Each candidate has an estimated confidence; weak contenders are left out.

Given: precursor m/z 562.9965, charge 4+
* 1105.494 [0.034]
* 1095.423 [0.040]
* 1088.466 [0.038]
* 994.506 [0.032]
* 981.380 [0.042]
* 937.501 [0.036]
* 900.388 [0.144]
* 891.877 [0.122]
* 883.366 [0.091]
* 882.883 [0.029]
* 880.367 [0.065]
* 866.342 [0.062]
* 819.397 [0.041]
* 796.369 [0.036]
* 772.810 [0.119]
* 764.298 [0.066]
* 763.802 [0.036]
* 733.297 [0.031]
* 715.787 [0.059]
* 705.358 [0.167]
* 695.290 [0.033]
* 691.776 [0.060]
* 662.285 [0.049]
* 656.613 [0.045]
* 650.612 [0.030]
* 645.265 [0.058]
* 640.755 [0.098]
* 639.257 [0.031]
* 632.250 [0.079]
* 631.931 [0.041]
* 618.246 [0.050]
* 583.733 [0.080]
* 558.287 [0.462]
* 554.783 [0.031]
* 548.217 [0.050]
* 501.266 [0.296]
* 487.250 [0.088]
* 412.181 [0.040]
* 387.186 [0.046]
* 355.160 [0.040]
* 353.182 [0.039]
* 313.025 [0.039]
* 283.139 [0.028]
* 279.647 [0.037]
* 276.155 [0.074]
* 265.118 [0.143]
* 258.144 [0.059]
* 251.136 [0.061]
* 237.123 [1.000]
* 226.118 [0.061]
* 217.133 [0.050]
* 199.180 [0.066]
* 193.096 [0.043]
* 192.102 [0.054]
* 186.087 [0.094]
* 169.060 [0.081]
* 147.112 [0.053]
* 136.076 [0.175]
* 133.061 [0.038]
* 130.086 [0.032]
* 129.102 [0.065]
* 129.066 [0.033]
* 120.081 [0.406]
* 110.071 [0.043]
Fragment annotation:
y1+ 147.112
y2+ 276.155
y4+ 501.266
y4++ 251.136
y5+ 558.287
y5++ 279.647
y6+ 705.358
y6++ 353.182
y7+ 819.397
y10+ 1105.494
y16++ 900.388
y18+++ 662.285
b2+ 265.118
b13++ 715.787
b14++ 772.810
y1-H2O+ 129.102
y1-NH3+ 130.086
y2-H2O+ 258.144
y3-NH3+ 387.186
y10-NH3+ 1088.466
y16-NH3++ 891.877
b14-H2O++ 763.802
b14-NH3++ 764.298
b16-NH3++ 866.342
a2+ 237.123
internal GQ 186.087
internal PQ 226.118
internal GPQ 283.139
internal PQE 355.160
internal GPQE 412.181
imm. H 110.071
imm. F 120.081
imm. Y 136.076
Putative IDs:
- TYGQN(deam)GHTHFGNDNFGPQEK - 85%
Mods: deamidation on N5
Formula: C97H133N29O34
Calculated mass: 2247.9570 Da
Intensity explained: 73%
Organism: Homo sapiens

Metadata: Sample: Homo sapiens. Proteolysis was carried out with trypsin. Peptide fragmentation: HCD.